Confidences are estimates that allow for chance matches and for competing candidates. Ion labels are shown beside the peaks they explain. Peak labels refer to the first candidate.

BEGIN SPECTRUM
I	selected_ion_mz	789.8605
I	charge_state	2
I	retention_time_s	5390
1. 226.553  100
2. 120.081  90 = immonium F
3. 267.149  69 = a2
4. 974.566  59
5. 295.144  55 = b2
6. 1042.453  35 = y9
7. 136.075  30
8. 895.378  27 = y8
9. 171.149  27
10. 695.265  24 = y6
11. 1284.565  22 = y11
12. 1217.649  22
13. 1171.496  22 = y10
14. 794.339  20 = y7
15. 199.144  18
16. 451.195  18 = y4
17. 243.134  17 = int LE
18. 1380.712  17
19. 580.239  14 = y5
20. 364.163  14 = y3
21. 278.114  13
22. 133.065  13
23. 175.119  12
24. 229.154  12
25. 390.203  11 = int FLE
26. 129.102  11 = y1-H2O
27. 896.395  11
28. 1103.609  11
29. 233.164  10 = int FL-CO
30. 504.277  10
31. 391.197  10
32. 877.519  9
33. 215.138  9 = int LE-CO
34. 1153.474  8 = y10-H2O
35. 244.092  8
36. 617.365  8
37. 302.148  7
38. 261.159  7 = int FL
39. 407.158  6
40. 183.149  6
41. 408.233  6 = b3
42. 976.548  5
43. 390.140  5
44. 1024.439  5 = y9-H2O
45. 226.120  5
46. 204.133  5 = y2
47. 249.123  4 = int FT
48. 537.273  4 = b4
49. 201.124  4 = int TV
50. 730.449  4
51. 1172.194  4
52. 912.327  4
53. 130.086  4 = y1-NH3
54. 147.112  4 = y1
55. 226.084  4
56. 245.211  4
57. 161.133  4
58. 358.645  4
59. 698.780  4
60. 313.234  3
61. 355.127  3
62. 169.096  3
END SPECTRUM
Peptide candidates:
* FFLEFTVDESC[Carbamidomethyl]GK - high
Modified residues: carbamidomethylation on C11 | Explained intensity: 53% | Backbone bonds with an ion: 11 of 12 | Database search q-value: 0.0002 | Species: Fervidobacterium changbaicum | Neutral mass: 1577.706 Da | Residues whose order the peaks leave open: none

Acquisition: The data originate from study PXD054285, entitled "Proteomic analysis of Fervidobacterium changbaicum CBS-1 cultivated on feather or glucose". The sample material stems from Fervidobacterium changbaicum. Sample conditions: strain: CBS-1; genome: CP026721. Protease used: trypsin. The mass spectrometer was Orbitrap Exploris 480.